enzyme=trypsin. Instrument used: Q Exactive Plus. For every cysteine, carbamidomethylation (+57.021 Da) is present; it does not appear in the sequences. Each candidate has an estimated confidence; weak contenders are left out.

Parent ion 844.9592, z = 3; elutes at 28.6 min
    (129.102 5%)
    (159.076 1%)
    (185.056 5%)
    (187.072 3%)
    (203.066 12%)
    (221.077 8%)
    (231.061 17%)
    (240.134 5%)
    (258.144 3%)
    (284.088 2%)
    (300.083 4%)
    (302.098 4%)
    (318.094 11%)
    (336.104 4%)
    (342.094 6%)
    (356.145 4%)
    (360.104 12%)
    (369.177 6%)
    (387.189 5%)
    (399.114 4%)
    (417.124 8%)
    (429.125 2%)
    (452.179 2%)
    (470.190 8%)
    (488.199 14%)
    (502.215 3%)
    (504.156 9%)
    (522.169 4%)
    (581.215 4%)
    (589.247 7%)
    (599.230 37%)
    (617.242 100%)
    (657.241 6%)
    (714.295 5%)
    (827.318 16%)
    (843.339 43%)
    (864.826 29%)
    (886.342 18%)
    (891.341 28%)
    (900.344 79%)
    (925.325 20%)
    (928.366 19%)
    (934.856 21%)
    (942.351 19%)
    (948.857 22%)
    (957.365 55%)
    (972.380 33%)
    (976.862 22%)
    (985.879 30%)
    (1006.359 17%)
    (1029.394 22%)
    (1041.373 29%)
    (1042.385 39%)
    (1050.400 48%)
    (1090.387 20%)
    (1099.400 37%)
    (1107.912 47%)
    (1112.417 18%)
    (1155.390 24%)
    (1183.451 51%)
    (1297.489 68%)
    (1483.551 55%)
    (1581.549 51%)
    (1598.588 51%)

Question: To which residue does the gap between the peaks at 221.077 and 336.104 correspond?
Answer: gap=115.027; residue=aspartate (D); residue mass=115.027

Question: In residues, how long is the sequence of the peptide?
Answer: Length: 22 residues.

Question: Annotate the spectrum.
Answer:
221.077: y2 +DS
336.104: y3 +D
522.169: y5 +GE
231.061: b2 +DD
360.104: b3 +E
488.199: b4 +K
617.242: b5 +E
714.295: b6 +P
843.339: b7 +E
972.380: b8 +E
1029.394: b9 +G
1006.359: b17²⁺
318.094: y3-H2O
504.156: y5-H2O
342.094: b3-H2O
470.190: b4-H2O
599.230: b5-H2O
864.826: b15-H3PO4²⁺
900.344: b16-H3PO4²⁺
957.365: b17-H3PO4²⁺
985.879: b18-H3PO4²⁺
1050.400: b19-H3PO4²⁺
1090.387: b19-H2O²⁺
1107.912: b20-H3PO4²⁺
203.066: a2
589.247: a5
159.076: internal EG-CO
187.072: internal EG
240.134: internal EK-H2O
258.144: internal EK
284.088: internal GED-H2O
302.098: internal GED
356.145: internal EPE
369.177: internal EKE-H2O
387.189: internal EKE
417.124: internal GEDD
502.215: internal DEKE
657.241: internal PEEGED

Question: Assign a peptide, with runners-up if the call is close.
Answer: DDEKEPEEGEDDRDS[+79.9663]ANGEDDS, 99%

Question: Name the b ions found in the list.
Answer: b2, b3, b4, b5, b6, b7, b8, b9 and b17.

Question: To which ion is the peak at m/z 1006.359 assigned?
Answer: Identity of m/z 1006.359: b17²⁺ - the first 17 residues (DDEKEPEEGEDDRDSAN), charge 2+.